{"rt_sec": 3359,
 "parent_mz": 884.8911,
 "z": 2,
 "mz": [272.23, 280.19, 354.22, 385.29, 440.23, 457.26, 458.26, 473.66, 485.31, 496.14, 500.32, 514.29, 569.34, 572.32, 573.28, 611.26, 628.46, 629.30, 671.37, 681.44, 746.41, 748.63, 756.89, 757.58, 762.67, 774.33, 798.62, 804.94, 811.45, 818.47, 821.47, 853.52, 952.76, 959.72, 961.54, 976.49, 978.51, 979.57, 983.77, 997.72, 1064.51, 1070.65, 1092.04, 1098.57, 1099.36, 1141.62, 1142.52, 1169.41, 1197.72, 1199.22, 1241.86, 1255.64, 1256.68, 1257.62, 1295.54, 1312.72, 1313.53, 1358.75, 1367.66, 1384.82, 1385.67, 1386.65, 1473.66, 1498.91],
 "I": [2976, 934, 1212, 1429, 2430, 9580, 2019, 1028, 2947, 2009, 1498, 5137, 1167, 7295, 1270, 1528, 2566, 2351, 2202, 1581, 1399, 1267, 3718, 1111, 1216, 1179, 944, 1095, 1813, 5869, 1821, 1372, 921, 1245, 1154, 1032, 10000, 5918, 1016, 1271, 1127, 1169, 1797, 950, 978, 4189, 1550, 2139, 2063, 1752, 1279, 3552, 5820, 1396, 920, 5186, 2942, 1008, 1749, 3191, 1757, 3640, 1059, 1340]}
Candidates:
1. C[+39.9949]IKENYC[+57.0215]FVDGQPR (prob. 75%)
Measured neutral mass: 1767.768 Da
Marked peaks:
y(2) 272.23
y(4) 457.26
y(5) 572.32
y(6) 671.37
y(7) 818.47
y(8) 978.51
y(9) 1141.62
y(10) 1255.64
y(11) 1384.82
y(12)++ 756.89
b(3) 385.29
b(4) 514.29
b(8) 1098.57
b(10) 1312.72
y(11)-NH3 1367.66
b(5)-NH3 611.26
b(6)-NH3 774.33
b(10)-NH3 1295.54
b(5) or y(10)++ 628.46
y(4) isotope 458.26
y(5) isotope 573.28
y(8) isotope 979.57
y(9) isotope 1142.52
b(10) isotope 1313.53
y(11) isotope 1385.67

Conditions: Sample: Sus scrofa domesticus. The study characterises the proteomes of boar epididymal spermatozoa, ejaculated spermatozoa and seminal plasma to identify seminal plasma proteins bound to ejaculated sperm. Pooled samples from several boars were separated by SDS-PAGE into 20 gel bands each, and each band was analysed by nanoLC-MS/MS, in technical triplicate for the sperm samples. The protease here was trypsin. The peptide ions were fragmented by CID; the mass spectrometer was LTQ Orbitrap Velos. Fragment tolerance: 0.5 m/z.